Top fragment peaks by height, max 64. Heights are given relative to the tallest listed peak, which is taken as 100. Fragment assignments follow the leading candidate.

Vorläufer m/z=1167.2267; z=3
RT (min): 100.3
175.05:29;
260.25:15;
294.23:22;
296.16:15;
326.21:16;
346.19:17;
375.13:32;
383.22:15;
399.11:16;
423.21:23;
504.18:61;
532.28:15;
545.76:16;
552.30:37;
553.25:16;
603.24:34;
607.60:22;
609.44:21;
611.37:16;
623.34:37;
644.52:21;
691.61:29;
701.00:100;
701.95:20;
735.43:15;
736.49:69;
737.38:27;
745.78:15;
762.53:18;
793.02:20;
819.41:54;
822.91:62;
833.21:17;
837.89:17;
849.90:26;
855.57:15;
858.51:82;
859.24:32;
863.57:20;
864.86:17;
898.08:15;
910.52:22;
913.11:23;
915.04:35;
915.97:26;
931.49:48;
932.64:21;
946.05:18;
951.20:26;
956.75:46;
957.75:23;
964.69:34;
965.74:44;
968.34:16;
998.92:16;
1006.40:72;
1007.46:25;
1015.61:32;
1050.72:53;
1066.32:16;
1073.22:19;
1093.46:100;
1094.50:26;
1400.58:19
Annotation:
- y(1) +R, 175.05
- y(3) +AE, 375.13
- y(4) +E, 504.18
- y(5) +V, 603.24
- y(8) +EQA, 931.49
- y(13), 1400.58
- y(13)++, 701.00
- y(14)++ +A, 736.49
- b(7)++, 346.19
- b(11), 1093.46
- b(13)++ +PP, 644.52
- b(16)++ +VEE, 822.91
- b(17)++ +A, 858.51
- b(18)++ +L, 915.04
- b(19)++ +T, 965.74
- b(21)++ +VA, 1050.72
- y(8) iso1, 932.64
- b(11) iso1, 1094.50
Best candidate: RSGADFGAMAEPPVEEALTVAPTEAAEQAVEAER
Probability correct: 0.99
Mods: none; Error: +0.3 ppm; Matched intensity: 44%; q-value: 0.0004; Source protein: Small ribosomal subunit protein uS2 (rpsB, A0A147J5C0); Residues: 232-265; Neutral mass: 3498.658 Da

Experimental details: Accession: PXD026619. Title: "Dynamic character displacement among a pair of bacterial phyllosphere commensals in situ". Organisms in this study: Rhizobium sp. Leaf68 and Sphingomonas sp. Leaf257. Cleavage enzyme: trypsin. Instrument: Orbitrap Fusion; fragmentation: HCD. Expect fragment mass errors of up to 0.5 m/z.